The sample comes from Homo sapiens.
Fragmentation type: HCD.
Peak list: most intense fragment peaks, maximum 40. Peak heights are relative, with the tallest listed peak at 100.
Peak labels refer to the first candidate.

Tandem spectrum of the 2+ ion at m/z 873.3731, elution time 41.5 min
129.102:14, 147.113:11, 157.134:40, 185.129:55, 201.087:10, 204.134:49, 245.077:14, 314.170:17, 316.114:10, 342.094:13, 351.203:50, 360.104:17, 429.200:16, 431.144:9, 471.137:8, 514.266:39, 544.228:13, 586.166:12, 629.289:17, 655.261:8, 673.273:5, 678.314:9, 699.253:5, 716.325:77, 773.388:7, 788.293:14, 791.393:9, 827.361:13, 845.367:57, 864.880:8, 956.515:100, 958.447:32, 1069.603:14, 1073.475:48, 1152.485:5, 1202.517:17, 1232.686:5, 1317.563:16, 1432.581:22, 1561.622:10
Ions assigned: 716.325 [y6] | 845.367 [y7] | 185.129 [b2] | 351.203 [y3] | 204.134 [y2] | 1073.475 [y9] | 157.134 [a2] | 514.266 [y4] | 958.447 [y8] | 1432.581 [y12] | 314.170 [b3] | 360.104 [internal EDD] | 629.289 [y5] | 1202.517 [y10] | 1317.563 [y11] | 429.200 [b4] | 788.293 [b7] | 129.102 [y1-H2O] | 245.077 [internal ED] | 827.361 [y7-H2O] | 544.228 [b5] | 342.094 [internal EDD-H2O] | 147.113 [y1] | 1561.622 [y13] | 316.114 [internal AED] | 201.087 [internal AE] | 431.144 [internal AEDD] | 655.261 [b6-H2O] | 673.273 [b6]
Sequence: IAEDDEN[Deamidated]LESDYFGK 0.99
Calculated monoisotopic mass: 1744.7316 Da; Precursor error: +0.1 ppm